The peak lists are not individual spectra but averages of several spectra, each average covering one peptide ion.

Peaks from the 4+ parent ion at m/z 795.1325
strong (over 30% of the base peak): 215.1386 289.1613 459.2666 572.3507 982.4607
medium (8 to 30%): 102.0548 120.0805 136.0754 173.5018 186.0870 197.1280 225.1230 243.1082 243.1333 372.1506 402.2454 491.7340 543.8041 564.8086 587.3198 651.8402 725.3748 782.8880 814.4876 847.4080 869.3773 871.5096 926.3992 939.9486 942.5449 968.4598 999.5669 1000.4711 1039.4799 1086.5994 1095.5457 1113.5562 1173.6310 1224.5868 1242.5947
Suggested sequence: EIETYHNLLEGGQEDFESSGAGKIGLGGRGG
Match confidence: 99%
PTMs: none
Calculated mass: 3176.5010 Da
Share of listed intensity explained: 71%
Bonds covered: 16 of 30
Source protein: Keratin, type I cytoskeletal 9 (KRT9, P35527)
Position in protein: 450-480
Stretches of unproven order: E1-I2, E3-L8, G12-Q13, K23-G28, R29-G31
Fragment assignments: 102.05 a1; 120.08 imm. F; 136.08 imm. Y; 186.09 int GQ; 215.14 a2; 225.12 b2-H2O; 243.11 int GGQ; 243.13 b2; 289.16 y3; 372.15 int EGGQ; 491.73 b8-H2O²⁺; 543.80 y13²⁺; 587.32 y14²⁺; 651.84 y15²⁺; 725.37 y16²⁺; 782.89 y17²⁺; 814.49 y9; 847.41 y18²⁺; 869.38 b7-H2O; 871.51 y10; 939.95 y20²⁺; 942.54 y11; 968.46 y21²⁺; 982.46 b8-H2O; 999.57 y12; 1000.47 b8; 1086.60 y13; 1095.55 b9-H2O; 1113.56 b9; 1173.63 y14; 1224.59 b10-H2O; 1242.59 b10

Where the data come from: This one is from Homo sapiens. Fragmented using HCD.